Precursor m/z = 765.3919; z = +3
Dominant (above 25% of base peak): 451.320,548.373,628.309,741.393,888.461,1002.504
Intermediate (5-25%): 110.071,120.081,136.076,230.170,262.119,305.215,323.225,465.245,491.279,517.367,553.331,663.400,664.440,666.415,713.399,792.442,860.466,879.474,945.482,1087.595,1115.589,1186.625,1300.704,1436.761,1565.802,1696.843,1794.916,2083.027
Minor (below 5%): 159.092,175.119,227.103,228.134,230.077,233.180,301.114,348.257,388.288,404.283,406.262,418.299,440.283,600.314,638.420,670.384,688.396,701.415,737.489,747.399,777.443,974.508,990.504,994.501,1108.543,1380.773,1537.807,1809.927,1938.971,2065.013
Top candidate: (tmtpro)-C(cam)YLFGGLANDSEDPK(tmtpro) (0.99)
Chemical formula: C89[13C]14H158N20[15N]4O32S | Bonds covered: 14 of 14 | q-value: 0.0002 | Protein match: Host cell factor 1 (Hcfc1, D3ZN95) | Species: Rattus norvegicus | Stretches of unproven order: none
Matched peaks: {"y1": 451.320, "y2": 548.373, "y3": 663.400, "y4": 792.442, "y5": 879.474, "y6": 994.501, "y7": 1108.543, "b1": 465.245, "b2": 628.309, "b3": 741.393, "b4": 888.461, "b5": 945.482, "b6": 1002.504, "b7": 1115.589, "b8": 1186.625, "a2": 600.314, "a3": 713.399, "a4": 860.466, "a6": 974.508, "a7": 1087.595, "internal GGL": 228.134, "internal ND": 230.077, "internal FGG": 262.119, "internal AND": 301.114, "immonium F": 120.081, "immonium Y": 136.076, "intact tag": 305.215}

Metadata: Taxonomy: Rattus norvegicus. The protein sample was treated with trypsin for digestion. Spectra were acquired on Q Exactive HF.